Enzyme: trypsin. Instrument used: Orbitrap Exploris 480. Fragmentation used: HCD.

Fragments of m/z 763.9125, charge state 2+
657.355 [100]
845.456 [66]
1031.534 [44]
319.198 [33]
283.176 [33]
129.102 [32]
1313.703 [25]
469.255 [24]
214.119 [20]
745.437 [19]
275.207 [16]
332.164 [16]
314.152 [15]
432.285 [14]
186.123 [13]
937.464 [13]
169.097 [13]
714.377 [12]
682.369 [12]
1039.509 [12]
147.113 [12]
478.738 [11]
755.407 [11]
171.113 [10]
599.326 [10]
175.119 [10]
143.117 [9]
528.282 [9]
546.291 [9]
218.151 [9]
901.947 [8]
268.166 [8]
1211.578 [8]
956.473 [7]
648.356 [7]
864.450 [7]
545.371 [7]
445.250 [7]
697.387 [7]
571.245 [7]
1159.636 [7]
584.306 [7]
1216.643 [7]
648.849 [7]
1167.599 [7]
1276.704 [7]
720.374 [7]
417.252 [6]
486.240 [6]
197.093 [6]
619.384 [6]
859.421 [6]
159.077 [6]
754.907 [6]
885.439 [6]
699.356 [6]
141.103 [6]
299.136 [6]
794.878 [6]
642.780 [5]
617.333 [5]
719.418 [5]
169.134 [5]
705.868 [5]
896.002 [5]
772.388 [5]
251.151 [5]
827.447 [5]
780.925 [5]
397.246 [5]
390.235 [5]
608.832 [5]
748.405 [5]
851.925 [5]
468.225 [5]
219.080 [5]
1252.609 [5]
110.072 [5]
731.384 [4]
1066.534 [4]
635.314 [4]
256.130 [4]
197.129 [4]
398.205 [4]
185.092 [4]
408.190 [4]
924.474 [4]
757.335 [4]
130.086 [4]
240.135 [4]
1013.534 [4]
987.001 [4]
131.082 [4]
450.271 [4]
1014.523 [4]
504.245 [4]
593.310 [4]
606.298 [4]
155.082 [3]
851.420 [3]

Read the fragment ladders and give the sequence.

With m/z 763.9125 and charge 2+, the precursor has a neutral mass of 1525.810 Da.

y fragments, read from the C-terminus, starting with one water and one proton (19.018):
y1 147.113: +128.095 = K
y2 275.207: +128.094 = K
y3 390.235: +115.028 = D
y5 635.314: +245.079 = tentatively M + N, order unknown
y6 748.405: +113.091 = L/I
y7 845.456: +97.051 = P
y8 1031.534: +186.078 = W
y9 1159.636: +128.102 = K
y10 1216.643: +57.007 = G
y11 1313.703: +97.060 = P
From the final y ion to the whole peptide (MH+): 213.11 = tentatively G + R, or N + V, order unknown

b series | from N-terminus | start H+ (1.007):
b2 214.119: +213.112 = tentatively G + R, or N + V, order unknown
b ion 682.369: +468.250 = a stretch of undetermined residues
b ion 1252.609: +570.240 = a stretch of undetermined residues
Gap from the last b ion to MH+ - H2O: 256.20 = perhaps K + K

These steps get as far as [gap 213.112]PGKWPL[gap 245.079]DKK, leaving the gaps open. Any L could be I.

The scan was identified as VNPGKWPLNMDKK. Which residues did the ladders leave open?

213.112 = VN (calculated 213.111)
245.079 = NM (calculated 245.083)
Peptide mass: 1525.808 Da (calculated).

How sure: probable, 95%
Peaks accounted for:
y1-H2O: 129.102
y1-NH3: 130.086
y1: 147.113
int PG: 155.082
a2: 186.123
b2-NH3: 197.093
b2: 214.119
y2: 275.207
a3: 283.176
y3: 390.235
int PGKW: 469.255
y4-NH3: 504.245
y10^2+: 608.832
y5: 635.314
y11-H2O^2+: 648.356
y11-NH3^2+: 648.849
y11^2+: 657.355
b6: 682.369
y12-NH3^2+: 705.868
y12^2+: 714.377
y6-NH3: 731.384
y6: 748.405
parent-H2O^2+: 754.907
parent-H2O^2+ isotope: 755.407
y7-H2O: 827.447
y7: 845.456
y8-H2O: 1013.534
y8: 1031.534
y9: 1159.636
y10: 1216.643
b11: 1252.609
y11: 1313.703